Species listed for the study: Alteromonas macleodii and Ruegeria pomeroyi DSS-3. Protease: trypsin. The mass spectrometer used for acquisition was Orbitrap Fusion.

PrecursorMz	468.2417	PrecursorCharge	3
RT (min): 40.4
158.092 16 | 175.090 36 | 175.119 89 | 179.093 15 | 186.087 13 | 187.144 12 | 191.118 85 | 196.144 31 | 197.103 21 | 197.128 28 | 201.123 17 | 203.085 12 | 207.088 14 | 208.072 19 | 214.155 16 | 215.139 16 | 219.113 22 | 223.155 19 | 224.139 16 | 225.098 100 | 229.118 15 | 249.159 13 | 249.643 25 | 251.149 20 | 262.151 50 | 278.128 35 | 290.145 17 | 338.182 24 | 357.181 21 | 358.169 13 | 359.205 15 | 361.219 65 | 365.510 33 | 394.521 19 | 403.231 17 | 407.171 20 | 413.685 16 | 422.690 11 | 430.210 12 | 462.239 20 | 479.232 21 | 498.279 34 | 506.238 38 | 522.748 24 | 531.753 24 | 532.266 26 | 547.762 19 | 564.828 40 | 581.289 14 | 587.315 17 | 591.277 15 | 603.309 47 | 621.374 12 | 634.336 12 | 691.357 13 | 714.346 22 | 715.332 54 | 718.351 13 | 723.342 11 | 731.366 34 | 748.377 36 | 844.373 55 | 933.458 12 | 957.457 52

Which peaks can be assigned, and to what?
175.119	y1
278.128	y2
407.171	y3
506.238	y4
634.336	y5
691.357	y6
748.377	y7
933.458	y9
531.753	y10²⁺
581.289	y11²⁺
158.092	y1-NH3
430.210	y8-NH3²⁺
522.748	y10-H2O²⁺
224.139	b2-H2O
214.155	a2
462.239	precursor-H2O³⁺

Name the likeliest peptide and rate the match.
QLVEGQGGKVECR
Match confidence: 0.99

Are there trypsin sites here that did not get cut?
Yes, 1: after K9.